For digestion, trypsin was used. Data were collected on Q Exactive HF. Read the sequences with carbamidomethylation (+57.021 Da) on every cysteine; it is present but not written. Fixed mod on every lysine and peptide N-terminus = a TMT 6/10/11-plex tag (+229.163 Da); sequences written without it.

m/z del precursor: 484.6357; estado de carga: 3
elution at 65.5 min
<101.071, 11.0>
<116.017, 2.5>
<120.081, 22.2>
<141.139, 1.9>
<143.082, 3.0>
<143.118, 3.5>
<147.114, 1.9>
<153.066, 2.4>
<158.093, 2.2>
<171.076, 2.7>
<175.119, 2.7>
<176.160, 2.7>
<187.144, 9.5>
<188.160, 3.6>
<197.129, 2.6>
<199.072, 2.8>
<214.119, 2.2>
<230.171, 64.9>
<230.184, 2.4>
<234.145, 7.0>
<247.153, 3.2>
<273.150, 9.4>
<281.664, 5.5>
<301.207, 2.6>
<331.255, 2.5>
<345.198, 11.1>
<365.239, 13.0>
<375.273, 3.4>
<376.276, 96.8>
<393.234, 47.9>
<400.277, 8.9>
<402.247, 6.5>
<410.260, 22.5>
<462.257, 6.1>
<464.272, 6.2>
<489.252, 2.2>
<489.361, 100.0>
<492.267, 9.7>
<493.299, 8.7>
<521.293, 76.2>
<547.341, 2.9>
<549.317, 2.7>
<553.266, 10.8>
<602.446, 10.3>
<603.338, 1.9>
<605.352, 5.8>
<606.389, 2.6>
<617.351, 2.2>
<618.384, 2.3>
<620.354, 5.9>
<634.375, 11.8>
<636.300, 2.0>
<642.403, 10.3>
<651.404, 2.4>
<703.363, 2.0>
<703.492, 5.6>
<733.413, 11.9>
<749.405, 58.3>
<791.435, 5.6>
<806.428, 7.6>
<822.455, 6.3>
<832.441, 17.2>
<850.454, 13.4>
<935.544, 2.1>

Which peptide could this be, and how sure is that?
{"YQLDTLLK": "99%"}

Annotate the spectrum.
489.361 = y2 | 376.276 = y1 | 521.293 = b2 | 230.171 = tag ion | 749.405 = b4 | 393.234 = b1 | 832.441 = b5-H2O | 850.454 = b5 | 365.239 = a1 | 634.375 = b3 | 101.071 = imm(Q) | 602.446 = y3 | 493.299 = a2 | 822.455 = a5 | 703.492 = y4 | 617.351 = b3-NH3

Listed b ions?
b1, b2, b3, b4 and b5.

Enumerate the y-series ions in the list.
y1, y2, y3 and y4.

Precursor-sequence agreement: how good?
Since the calculated m/z is 484.6340, the error works out to +3.5 ppm.